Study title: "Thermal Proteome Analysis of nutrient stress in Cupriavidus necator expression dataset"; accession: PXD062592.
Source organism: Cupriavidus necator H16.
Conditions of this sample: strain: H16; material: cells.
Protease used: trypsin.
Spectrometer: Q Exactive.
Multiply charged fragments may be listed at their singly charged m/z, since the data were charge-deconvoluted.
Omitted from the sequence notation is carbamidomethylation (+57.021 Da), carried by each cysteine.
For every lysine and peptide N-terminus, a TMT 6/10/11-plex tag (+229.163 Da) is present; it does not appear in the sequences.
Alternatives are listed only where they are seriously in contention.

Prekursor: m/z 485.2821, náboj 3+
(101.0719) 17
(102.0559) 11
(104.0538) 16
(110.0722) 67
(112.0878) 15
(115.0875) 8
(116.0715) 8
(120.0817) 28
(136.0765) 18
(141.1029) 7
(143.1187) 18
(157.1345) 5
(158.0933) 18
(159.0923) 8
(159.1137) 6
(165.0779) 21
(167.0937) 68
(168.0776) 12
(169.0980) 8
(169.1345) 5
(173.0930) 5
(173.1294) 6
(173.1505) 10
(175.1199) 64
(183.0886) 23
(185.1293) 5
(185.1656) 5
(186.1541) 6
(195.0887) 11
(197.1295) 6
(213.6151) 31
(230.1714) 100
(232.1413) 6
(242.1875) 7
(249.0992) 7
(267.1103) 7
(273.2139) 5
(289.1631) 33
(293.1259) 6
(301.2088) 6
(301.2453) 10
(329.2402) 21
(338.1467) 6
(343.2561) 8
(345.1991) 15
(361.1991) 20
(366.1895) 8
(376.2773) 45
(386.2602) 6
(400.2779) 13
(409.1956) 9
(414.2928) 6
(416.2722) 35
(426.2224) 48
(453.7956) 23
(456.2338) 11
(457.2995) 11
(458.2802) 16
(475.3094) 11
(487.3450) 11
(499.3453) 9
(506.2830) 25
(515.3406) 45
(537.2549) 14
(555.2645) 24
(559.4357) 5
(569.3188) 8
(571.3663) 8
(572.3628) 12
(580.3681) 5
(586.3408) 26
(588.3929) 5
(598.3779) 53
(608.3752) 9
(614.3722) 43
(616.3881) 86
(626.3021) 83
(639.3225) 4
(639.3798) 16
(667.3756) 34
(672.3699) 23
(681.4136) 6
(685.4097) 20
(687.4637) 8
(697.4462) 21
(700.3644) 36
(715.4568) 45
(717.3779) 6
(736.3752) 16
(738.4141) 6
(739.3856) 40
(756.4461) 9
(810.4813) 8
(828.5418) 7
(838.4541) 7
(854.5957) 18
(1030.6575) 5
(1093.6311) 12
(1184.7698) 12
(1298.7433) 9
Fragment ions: {"imm E": 102.0559, "imm H": 110.0722, "imm R-NH3": 112.0878, "int. IA-CO": 157.1345, "y1-NH3": 158.0933, "int. HG-CO": 167.0937, "y1": 175.1199, "int. IA": 185.1293, "int. HG": 195.0887, "y4(2+)": 213.6151, "intact tag": 230.1714, "y2": 232.1413, "int. EH-H2O": 249.0992, "int. EH": 267.1103, "y3": 289.1631, "a1": 301.2453, "b1": 329.2402, "int. AEH": 338.1467, "y4-NH3": 409.1956, "b2": 416.2722, "y4": 426.2224, "a3": 487.3450, "b3": 515.3406, "y5-H2O": 537.2549, "y5": 555.2645, "a4": 588.3929, "b4-H2O": 598.3779, "b4": 616.3881, "y6": 626.3021, "a5": 687.4637, "b5-H2O": 697.4462, "b5": 715.4568, "y7": 739.3856, "b6": 828.5418, "y8": 838.4541}
Rank 1: VSVTVIAEHGGR (prob. 99%)
PTMs: only the fixed ones; Molecular formula: C60[13C]4H109N18[15N]O19; Monoisotopic mass: 1452.8252 Da; Precursor error: -0.5 ppm; Share of listed intensity explained: 55%; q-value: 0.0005; Protein match: Metalloprotease TldD (tldD, Q0KCK6); Location: 195-206; Organism: Cupriavidus necator; Measured neutral mass: 1452.824 Da; Residues whose order the peaks leave open: none